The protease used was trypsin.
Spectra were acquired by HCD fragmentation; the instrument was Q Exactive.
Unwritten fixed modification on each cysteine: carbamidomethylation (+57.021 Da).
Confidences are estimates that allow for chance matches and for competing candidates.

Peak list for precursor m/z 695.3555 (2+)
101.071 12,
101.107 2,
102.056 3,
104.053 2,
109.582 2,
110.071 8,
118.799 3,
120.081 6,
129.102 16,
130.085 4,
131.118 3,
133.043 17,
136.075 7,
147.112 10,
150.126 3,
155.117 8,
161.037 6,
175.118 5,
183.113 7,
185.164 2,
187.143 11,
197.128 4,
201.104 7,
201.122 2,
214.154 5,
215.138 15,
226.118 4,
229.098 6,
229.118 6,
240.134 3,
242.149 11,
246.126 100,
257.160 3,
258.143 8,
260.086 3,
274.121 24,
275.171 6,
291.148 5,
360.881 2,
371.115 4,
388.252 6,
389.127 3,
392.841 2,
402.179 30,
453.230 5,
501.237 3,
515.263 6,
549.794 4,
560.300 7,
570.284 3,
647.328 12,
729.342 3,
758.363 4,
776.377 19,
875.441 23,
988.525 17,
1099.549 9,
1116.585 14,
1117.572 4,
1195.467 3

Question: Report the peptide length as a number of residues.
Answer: Residue count: 12.

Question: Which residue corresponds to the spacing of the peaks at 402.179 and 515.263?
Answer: A difference of 113.084 is observed; it matches leucine or isoleucine (L/I), residue mass 113.084.

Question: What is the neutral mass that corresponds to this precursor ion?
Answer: 1388.696 Da; that is (m/z − 1.00728) times 2.

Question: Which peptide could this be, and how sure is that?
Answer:
1. CIQLVESGDLQK	99%

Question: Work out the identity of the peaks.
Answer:
  147.11 y1 +K
  275.17 y2 +Q
  388.25 y3 +L
  560.30 y5 +GD
  647.33 y6 +S
  776.38 y7 +E
  875.44 y8 +V
  988.53 y9 +L
  1116.59 y10 +Q
  274.12 b2 +CI
  402.18 b3 +Q
  515.26 b4 +L
  129.10 y1-H2O
  130.09 y1-NH3
  257.16 y2-H2O
  258.14 y2-NH3
  758.36 y7-H2O
  1099.55 y10-NH3
  549.79 y10-H2O++
  133.04 a1
  246.13 a2
  201.12 int. VE-CO
  214.15 int. IQ-CO
  229.12 int. VE
  242.15 int. IQ
  260.09 int. SGD
  389.13 int. ESGD
  101.07 imm(Q)
  101.11 imm(K)
  102.06 imm(E)

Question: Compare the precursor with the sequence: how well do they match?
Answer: From the calculated m/z, 695.3558, an error of -0.4 ppm follows.